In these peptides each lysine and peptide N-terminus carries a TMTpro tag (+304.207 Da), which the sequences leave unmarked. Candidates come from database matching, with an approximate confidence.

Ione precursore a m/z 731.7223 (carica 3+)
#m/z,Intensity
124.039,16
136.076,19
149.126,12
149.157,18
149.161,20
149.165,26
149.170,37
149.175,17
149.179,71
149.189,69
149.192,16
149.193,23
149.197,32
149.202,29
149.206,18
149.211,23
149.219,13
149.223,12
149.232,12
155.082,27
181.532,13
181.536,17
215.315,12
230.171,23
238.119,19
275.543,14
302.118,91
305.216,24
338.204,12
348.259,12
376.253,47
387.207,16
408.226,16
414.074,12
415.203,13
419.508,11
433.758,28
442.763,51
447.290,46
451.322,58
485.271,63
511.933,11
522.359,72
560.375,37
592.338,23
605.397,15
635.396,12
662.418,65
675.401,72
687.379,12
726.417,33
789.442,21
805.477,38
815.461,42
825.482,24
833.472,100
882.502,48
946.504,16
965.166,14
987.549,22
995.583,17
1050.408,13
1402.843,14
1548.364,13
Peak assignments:
| m/z | ion |
|---|---|
| 451.322 | y1 +K |
| 522.359 | y2 +A |
| 726.417 | y4 +GM(ox) |
| 946.504 | y6 +GY |
| 376.253 | b1 +A |
| 447.290 | b2 +A |
| 560.375 | b3 +L |
| 675.401 | b4 +D |
| 833.472 | b6 +GT |
| 987.549 | b8 +PG |
| 605.397 | y3-CH4SO |
| 662.418 | y4-CH4SO |
| 825.482 | y5-CH4SO |
| 882.502 | y6-CH4SO |
| 995.583 | y7-CH4SO |
| 815.461 | b6-H2O |
| 348.259 | a1 |
| 805.477 | a6 |
| 302.118 | int PGM(ox) |
| 415.203 | int PGM(ox)I |
| 136.076 | immonium Y |
| 305.216 | tag ion |
Call: AALDGTPGM(ox)IGYGM(ox)AK
Probability: 0.99
Elemental formula: C83[13C]14H159N19[15N]4O29S2 | Explained intensity: 49% | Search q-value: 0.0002 | Organism: Mus musculus | Neutral mass: 2192.145 Da | Residues the ladder does not order: G5-T6, P7-G8, M9-I10, G11-Y12, G13-M14

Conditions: Sample: Mus musculus. Sample conditions: strain: Ts65Dn x B6C3F1 offspring; material: cerebral cortex synaptic fraction; extract: Triton-insoluble synaptic fraction. Protease for the digest: trypsin. Source instrument: Orbitrap Fusion.